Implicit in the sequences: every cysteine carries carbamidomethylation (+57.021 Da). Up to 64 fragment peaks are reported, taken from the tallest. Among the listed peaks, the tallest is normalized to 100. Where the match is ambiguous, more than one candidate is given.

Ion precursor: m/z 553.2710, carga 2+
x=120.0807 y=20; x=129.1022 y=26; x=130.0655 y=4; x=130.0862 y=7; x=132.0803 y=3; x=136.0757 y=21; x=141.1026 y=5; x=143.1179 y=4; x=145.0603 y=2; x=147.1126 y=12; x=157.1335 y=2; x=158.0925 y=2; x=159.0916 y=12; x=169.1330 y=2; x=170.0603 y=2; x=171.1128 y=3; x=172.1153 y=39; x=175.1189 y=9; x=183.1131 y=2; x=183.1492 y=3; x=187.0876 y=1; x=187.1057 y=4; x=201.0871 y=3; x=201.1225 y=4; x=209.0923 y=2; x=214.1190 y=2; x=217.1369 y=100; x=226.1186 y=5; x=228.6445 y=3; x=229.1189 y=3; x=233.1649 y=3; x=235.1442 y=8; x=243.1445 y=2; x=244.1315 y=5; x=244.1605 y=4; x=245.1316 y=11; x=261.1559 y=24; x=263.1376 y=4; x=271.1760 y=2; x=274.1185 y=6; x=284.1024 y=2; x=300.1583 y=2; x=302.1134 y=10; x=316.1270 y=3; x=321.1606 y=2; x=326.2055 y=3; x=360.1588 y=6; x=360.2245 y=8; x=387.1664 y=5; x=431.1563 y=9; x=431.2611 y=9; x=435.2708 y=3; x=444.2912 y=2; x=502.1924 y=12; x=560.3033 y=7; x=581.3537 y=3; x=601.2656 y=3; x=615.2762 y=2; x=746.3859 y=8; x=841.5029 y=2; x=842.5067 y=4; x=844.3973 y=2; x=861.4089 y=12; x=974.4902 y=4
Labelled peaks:
| m/z | ion |
|---|---|
| 129.1022 | y1-H2O |
| 130.0862 | y1-NH3 |
| 143.1179 | internal AV-CO |
| 147.1126 | y1 |
| 159.0916 | Imm-W |
| 171.1128 | internal AV |
| 201.0871 | internal EA |
| 201.1225 | internal LD-CO |
| 214.1190 | internal VN |
| 217.1369 | a2 |
| 229.1189 | internal LD |
| 243.1445 | y2-H2O |
| 244.1315 | y2-NH3 |
| 245.1316 | b2 |
| 261.1559 | y2 |
| 274.1185 | internal DW-CO |
| 302.1134 | internal DW |
| 316.1270 | internal WE |
| 360.1588 | b3 |
| 360.2245 | y3 |
| 387.1664 | internal WEA |
| 431.1563 | internal DWE |
| 431.2611 | y4 |
| 502.1924 | internal DWEA |
| 560.3033 | y5 |
| 746.3859 | y6 |
| 861.4089 | y7 |
| 974.4902 | y8 |
Interpretation: MLDWEAVNK
Chance of being right: 99%
Competing matches: nothing close
Elemental formula: C49H76N12O15S | Observed mass: 1104.527 Da | Residues whose order the peaks leave open: none

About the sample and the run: Digestion enzyme: trypsin. The spectra come from Q Exactive HF, and fragmentation was by HCD.